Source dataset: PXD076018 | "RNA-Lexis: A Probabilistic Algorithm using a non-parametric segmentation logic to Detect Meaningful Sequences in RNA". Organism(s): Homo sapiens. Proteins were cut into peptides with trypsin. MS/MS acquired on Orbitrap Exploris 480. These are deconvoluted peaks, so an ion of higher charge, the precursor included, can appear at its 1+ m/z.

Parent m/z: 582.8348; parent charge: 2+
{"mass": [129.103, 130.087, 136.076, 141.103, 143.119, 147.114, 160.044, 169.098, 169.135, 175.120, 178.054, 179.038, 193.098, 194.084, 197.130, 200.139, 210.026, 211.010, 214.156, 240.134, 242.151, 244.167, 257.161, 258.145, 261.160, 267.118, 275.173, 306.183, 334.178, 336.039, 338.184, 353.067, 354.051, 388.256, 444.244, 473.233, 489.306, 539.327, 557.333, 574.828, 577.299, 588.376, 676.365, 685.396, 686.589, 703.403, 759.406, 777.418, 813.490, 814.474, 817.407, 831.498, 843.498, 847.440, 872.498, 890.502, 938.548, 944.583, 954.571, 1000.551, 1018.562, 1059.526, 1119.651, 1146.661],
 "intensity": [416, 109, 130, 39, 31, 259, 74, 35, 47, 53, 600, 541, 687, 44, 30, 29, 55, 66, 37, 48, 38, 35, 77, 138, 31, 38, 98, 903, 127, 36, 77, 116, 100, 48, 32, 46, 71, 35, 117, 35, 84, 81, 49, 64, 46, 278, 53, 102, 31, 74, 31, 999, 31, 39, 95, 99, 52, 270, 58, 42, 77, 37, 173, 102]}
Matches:
1. (cam)-YLKDVTLQK, 70%
Peak annotations: 147.114 y(1)+ +K, 275.173 y(2)+ +Q, 388.256 y(3)+ +L, 489.306 y(4)+ +T, 588.376 y(5)+ +V, 703.403 y(6)+ +D, 831.498 y(7)+ +K, 944.583 y(8)+ +L, 334.178 b(2)+ +(cam)-YL, 577.299 b(4)+ +KD, 676.365 b(5)+ +V, 777.418 b(6)+ +T, 890.502 b(7)+ +L, 1018.562 b(8)+ +Q, 129.103 y(1)-H2O+, 130.087 y(1)-NH3+, 257.161 y(2)-H2O+, 258.145 y(2)-NH3+, 685.396 y(6)-H2O+, 813.490 y(7)-H2O+, 814.474 y(7)-NH3+, 759.406 b(6)-H2O+, 872.498 b(7)-H2O+, 1000.551 b(8)-H2O+, 193.098 a(1)+, 306.183 a(2)+, 214.156 int LQ-CO, 242.151 int LQ, 444.244 int KDVT, 136.076 imm(Y)